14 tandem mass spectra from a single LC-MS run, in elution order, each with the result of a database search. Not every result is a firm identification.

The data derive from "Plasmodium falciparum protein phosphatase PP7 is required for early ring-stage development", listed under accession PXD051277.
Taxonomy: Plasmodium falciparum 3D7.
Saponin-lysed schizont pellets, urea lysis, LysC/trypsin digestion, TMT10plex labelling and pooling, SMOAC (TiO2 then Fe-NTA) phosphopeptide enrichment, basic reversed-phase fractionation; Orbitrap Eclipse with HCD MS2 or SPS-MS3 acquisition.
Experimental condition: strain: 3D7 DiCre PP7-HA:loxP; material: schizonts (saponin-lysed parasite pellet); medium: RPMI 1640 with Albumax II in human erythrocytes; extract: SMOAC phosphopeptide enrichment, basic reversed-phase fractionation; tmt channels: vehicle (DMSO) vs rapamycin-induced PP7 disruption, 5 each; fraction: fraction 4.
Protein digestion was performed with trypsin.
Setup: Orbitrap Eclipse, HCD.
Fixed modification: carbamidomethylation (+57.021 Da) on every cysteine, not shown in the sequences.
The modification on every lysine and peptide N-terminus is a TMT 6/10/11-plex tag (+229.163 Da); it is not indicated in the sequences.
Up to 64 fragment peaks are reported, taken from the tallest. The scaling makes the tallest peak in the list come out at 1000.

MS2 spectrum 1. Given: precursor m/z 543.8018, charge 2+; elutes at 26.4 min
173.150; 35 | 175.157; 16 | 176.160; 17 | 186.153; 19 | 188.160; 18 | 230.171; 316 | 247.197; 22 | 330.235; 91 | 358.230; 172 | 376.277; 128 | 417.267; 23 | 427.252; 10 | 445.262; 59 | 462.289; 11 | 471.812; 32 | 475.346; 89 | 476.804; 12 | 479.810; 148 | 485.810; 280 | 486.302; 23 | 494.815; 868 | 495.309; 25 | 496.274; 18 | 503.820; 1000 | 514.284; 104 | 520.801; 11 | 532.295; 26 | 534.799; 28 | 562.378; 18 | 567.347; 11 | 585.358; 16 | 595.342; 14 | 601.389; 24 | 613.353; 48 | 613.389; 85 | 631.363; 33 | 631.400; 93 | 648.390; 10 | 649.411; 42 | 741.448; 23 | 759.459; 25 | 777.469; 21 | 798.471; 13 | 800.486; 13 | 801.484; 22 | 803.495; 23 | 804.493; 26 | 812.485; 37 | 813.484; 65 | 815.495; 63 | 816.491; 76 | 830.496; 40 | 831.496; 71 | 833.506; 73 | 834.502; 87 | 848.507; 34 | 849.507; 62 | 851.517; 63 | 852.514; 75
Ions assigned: -
Top candidate: unassigned

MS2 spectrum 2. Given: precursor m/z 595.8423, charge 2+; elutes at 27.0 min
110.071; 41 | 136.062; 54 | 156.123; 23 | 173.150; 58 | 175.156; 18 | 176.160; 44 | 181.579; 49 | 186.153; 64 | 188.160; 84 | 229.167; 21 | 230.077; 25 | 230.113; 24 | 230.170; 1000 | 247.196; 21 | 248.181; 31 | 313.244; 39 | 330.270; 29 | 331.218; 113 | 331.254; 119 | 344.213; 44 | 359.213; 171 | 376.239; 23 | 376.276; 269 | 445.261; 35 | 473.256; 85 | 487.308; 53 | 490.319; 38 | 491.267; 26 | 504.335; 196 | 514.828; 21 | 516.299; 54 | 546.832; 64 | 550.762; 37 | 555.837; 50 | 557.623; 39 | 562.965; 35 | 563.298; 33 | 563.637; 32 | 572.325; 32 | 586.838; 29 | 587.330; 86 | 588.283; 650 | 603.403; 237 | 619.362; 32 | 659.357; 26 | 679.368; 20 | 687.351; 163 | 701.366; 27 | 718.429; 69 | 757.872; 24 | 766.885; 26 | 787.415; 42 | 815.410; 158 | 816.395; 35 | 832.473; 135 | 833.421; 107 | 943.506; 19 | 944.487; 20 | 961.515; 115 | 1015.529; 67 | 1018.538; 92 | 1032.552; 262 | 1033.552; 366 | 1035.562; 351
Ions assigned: 376.28 -> y1, 504.34 -> y2, 619.36 -> y3, 718.43 -> y4, 344.21 -> b2, 473.26 -> b3, 572.33 -> b4, 687.35 -> b5, 815.41 -> b6, 487.31 -> y2-NH3, 445.26 -> a3, 659.36 -> a5, 787.42 -> a6, 586.84 -> precursor-H2O 2+, 587.33 -> precursor-NH3 2+, 230.17 -> cleaved tag
Top candidate: GGEVDQK
Estimated probability: 0.70

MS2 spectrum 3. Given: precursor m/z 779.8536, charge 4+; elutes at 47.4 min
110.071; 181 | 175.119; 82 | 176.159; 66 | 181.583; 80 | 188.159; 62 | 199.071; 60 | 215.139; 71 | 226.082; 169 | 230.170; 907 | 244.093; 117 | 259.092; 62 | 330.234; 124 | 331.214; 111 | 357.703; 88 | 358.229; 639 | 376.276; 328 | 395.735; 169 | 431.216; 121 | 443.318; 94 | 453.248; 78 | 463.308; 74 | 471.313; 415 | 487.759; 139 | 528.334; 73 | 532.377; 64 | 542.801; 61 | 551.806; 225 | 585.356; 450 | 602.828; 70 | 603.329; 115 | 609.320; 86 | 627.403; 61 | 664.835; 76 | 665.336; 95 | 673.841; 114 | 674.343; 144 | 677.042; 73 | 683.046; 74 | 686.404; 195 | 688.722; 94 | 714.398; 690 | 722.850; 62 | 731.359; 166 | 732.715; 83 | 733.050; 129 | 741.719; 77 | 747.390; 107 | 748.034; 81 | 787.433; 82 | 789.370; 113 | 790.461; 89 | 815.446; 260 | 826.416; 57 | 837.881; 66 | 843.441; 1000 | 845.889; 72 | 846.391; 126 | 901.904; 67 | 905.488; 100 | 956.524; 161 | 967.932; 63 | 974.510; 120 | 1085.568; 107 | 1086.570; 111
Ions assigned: 175.12 -> y1, 331.21 -> y3 2+, 790.46 -> y4, 395.74 -> y4 2+, 905.49 -> y5, 453.25 -> y5 2+, 956.52 -> y11 2+, 230.17 -> cleaved tag
Top candidate: MNY(ph)Y(ph)DEEIFMKEDEKER
Estimated probability: 0.50

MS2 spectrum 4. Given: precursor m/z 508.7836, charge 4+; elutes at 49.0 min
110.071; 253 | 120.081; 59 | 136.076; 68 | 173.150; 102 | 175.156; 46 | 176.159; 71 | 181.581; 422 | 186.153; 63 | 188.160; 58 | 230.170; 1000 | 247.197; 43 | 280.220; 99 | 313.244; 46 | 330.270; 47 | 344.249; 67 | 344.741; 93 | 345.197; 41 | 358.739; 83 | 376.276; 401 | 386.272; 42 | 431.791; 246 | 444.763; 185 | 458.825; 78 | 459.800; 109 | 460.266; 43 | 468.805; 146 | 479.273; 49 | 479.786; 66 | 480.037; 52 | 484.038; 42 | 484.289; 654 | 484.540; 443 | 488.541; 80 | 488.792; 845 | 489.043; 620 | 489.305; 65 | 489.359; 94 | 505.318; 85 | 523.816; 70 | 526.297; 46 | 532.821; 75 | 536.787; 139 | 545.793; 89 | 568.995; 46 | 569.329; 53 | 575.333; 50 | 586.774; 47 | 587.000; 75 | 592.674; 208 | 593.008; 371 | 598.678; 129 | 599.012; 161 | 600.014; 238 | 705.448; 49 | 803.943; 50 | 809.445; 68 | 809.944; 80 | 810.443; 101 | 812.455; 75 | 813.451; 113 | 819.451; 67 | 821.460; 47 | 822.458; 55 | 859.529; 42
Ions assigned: 376.28 -> y1, 505.32 -> y2, 431.79 -> y3 2+, 489.31 -> y4 2+, 358.74 -> b2 2+, 444.76 -> b4 2+, 523.82 -> y5-H3PO4 2+, 479.27 -> b5-H3PO4 2+, 536.79 -> b6-H3PO4 2+, 484.29 -> precursor-H3PO4 4+, 230.17 -> cleaved tag, 484.54 -> precursor-H3PO4 4+ isotope
Top candidate: KEGDS(ph)DKEK
Estimated probability: 0.95
Mods: phosphorylation on S5; Bond coverage: 6 of 8; Taxon: Plasmodium falciparum

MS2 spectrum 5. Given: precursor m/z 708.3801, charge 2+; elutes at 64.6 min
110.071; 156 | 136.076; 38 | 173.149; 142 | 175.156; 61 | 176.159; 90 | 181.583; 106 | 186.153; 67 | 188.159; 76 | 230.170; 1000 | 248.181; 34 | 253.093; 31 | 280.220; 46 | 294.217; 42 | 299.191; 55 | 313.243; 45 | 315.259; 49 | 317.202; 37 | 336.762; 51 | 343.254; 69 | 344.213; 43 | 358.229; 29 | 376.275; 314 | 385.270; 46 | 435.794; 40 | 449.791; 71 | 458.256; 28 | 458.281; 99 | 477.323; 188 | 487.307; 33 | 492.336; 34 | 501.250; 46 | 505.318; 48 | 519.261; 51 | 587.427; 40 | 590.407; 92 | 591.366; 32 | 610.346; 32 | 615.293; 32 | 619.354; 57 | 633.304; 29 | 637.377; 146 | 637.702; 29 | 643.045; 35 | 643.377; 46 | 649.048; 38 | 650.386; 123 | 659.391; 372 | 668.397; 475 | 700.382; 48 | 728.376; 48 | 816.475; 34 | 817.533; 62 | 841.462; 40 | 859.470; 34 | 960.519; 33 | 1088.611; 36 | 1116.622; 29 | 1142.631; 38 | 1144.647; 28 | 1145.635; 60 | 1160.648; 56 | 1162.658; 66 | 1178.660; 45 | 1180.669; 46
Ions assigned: 376.28 -> y1, 477.32 -> y2, 343.25 -> b1, 458.28 -> b2, 841.46 -> b6-H3PO4, 315.26 -> a1, 659.39 -> precursor-H3PO4 2+, 230.17 -> cleaved tag
Top candidate: LDT(ph)SNVTK
Estimated probability: 0.20
Could also be: LDTS(ph)NVTK - 0.20
Localization is not certain.

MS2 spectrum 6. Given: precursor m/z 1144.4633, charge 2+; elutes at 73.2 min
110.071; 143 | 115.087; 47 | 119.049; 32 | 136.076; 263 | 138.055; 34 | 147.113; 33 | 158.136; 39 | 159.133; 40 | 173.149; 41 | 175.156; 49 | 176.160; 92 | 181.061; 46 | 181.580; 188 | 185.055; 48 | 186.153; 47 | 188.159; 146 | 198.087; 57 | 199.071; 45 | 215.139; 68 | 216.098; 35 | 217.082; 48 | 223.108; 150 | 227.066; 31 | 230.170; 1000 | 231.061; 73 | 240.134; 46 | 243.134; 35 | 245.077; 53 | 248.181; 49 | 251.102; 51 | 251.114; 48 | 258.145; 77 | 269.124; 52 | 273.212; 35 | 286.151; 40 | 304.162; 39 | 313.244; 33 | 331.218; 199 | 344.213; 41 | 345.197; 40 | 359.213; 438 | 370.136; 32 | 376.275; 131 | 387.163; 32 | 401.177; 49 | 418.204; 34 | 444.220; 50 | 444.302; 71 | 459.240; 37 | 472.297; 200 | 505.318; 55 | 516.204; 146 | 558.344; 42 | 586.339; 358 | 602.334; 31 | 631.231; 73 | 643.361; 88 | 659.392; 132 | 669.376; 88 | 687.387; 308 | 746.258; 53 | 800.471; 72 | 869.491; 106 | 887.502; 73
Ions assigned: -
Top candidate: no peptide assigned

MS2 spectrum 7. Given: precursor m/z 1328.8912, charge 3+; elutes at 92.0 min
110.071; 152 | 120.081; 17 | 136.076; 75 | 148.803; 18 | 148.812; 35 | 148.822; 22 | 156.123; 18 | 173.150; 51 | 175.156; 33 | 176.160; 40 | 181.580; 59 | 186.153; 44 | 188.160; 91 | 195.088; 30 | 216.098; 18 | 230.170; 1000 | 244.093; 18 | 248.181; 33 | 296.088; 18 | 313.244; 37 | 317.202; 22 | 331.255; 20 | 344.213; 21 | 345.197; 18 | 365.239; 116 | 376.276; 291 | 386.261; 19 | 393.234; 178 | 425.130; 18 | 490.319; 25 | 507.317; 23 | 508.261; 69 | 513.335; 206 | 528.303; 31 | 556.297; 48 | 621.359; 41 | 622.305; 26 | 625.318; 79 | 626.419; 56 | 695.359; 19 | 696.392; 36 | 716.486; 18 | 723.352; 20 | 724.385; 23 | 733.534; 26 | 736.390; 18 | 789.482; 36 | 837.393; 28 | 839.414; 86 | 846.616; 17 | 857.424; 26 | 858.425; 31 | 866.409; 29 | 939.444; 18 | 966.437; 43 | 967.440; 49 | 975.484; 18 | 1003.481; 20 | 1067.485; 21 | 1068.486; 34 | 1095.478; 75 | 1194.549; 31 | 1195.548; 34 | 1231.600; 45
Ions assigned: -
Top candidate: none found

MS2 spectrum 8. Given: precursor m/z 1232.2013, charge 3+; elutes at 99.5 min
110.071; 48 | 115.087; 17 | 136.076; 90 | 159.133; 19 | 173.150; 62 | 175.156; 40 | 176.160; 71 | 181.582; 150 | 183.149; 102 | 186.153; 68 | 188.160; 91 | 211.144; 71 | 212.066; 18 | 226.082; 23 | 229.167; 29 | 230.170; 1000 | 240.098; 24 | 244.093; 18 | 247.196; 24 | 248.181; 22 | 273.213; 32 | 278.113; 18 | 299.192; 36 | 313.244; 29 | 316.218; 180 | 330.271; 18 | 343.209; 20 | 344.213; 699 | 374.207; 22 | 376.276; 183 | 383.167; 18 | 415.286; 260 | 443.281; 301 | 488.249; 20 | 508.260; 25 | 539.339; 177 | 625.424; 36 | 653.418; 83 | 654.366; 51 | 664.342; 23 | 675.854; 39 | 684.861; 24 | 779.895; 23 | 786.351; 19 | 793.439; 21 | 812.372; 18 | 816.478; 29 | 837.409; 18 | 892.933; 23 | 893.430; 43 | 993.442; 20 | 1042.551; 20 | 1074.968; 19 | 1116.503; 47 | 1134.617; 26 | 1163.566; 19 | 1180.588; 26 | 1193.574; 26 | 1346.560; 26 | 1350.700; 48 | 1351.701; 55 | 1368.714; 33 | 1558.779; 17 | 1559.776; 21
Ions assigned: -
Top candidate: unidentified

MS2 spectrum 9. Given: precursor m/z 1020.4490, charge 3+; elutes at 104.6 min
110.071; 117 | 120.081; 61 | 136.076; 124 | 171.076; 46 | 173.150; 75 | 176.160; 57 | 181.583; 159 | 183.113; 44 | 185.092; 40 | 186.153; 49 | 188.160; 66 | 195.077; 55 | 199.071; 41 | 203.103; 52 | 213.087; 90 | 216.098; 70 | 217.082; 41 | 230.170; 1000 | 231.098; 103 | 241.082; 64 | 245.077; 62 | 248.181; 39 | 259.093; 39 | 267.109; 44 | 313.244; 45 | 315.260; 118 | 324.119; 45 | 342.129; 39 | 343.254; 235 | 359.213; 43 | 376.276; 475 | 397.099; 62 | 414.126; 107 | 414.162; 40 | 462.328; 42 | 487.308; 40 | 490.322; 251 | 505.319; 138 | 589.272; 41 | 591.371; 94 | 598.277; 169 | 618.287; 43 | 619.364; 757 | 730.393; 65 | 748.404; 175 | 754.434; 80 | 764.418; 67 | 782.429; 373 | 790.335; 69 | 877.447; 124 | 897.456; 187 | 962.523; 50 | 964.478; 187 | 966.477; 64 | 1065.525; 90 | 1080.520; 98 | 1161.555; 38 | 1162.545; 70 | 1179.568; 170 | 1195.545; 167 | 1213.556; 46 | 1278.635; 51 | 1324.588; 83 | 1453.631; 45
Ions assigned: -
Top candidate: none found

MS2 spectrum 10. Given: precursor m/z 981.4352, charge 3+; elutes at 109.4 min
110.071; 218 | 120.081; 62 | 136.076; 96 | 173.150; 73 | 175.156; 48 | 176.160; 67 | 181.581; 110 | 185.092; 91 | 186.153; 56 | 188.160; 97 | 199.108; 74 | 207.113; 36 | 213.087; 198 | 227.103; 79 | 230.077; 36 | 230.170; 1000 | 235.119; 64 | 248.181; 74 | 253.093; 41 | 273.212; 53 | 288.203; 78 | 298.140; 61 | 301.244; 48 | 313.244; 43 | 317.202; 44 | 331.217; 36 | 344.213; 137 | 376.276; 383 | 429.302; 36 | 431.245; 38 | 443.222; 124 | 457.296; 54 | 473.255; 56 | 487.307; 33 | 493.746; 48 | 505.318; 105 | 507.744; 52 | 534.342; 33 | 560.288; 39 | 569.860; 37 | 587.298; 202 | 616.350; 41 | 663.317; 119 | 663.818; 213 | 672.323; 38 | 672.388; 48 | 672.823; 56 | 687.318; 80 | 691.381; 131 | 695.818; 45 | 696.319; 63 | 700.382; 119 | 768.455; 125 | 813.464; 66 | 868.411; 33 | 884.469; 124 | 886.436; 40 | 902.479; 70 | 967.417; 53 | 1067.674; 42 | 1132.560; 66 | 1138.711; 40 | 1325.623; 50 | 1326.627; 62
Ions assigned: 376.28 -> y1, 505.32 -> y2, 331.22 -> y3 2+, 344.21 -> b1, 473.26 -> b2, 700.38 -> b4, 813.46 -> b5, 487.31 -> y2-H2O, 672.39 -> a4, 110.07 -> imm(H), 136.08 -> imm(Y), 230.17 -> cleaved tag
Top candidate: NELNINY(ph)TNEMSS(ph)HNMREK
Estimated probability: 0.20
Could also be: NELNINY(ph)TNEMS(ph)SHNMREK - 0.20; NELNINY(ph)T(ph)NEMSSHNMREK - 0.10; NELNINYTNEMS(ph)S(ph)HNMREK - 0.10
Localization is not certain.

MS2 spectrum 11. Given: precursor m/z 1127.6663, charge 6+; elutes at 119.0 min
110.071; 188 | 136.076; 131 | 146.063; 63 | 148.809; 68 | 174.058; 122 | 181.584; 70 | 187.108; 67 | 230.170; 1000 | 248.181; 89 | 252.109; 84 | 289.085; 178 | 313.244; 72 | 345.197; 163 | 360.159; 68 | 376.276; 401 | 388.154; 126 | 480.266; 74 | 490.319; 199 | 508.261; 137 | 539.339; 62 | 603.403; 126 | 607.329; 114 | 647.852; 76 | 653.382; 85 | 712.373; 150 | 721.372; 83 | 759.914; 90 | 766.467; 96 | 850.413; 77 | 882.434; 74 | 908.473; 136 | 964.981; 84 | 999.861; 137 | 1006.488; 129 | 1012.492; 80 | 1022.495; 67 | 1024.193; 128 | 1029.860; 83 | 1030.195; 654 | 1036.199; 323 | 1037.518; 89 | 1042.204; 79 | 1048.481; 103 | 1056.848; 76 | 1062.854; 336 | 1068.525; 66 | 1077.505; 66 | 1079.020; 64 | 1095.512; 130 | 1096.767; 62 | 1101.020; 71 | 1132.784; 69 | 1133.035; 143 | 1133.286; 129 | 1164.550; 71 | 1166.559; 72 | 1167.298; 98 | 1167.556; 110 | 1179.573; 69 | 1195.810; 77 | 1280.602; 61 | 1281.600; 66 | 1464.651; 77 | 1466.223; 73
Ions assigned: -
Top candidate: no peptide assigned

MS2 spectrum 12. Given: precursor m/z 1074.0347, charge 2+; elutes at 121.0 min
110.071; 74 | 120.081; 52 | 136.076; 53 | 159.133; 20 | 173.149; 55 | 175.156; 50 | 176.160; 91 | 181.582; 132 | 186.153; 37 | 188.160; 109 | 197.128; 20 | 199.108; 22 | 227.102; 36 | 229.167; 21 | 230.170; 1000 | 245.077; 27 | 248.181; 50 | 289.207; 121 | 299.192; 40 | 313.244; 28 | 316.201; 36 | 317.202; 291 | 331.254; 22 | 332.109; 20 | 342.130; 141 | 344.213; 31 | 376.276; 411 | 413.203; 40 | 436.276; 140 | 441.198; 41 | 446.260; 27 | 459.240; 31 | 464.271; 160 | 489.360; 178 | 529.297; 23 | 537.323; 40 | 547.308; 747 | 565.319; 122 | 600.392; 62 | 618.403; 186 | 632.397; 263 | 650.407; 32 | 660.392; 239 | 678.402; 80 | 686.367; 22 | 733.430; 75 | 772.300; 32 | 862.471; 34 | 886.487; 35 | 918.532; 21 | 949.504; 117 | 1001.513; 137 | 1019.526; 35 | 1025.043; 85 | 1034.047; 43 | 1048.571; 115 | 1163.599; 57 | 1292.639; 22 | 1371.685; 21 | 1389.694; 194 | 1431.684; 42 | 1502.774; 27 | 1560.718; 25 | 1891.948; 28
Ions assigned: -
Top candidate: no confident match

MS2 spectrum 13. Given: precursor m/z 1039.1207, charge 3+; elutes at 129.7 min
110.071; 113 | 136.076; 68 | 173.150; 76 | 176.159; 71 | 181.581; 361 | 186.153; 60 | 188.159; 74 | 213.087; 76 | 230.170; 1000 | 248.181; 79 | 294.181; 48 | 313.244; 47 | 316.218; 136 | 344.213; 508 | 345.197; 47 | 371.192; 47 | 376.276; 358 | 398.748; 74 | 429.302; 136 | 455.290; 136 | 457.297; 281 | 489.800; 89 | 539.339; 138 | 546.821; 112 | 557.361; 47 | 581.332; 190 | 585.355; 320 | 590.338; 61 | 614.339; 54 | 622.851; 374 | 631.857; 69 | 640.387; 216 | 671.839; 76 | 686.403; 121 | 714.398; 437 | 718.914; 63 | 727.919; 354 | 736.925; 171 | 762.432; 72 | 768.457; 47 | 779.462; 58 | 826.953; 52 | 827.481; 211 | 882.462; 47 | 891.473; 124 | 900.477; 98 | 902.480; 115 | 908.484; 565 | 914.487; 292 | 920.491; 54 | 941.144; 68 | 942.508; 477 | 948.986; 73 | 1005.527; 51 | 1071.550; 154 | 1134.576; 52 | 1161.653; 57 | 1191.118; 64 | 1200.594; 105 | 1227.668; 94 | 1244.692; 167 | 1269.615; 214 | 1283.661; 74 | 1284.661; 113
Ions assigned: -
Top candidate: not identified

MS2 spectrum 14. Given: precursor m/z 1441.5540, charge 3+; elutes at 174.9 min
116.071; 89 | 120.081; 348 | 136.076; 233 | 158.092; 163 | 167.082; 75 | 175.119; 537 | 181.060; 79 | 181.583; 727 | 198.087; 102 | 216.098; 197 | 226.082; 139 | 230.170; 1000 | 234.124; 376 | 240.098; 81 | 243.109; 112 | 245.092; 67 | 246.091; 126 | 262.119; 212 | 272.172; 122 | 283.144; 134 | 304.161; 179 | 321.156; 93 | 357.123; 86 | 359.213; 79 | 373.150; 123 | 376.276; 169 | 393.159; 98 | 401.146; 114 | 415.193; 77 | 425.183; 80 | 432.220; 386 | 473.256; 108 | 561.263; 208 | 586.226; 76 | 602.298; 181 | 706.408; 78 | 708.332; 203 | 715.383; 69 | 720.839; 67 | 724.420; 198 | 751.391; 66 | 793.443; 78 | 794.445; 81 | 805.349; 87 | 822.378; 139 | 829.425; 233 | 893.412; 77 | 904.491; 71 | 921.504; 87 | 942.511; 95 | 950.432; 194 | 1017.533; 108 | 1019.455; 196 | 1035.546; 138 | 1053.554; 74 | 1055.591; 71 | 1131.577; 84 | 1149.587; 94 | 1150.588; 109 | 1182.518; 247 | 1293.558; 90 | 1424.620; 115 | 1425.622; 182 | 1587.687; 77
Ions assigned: -
Top candidate: unassigned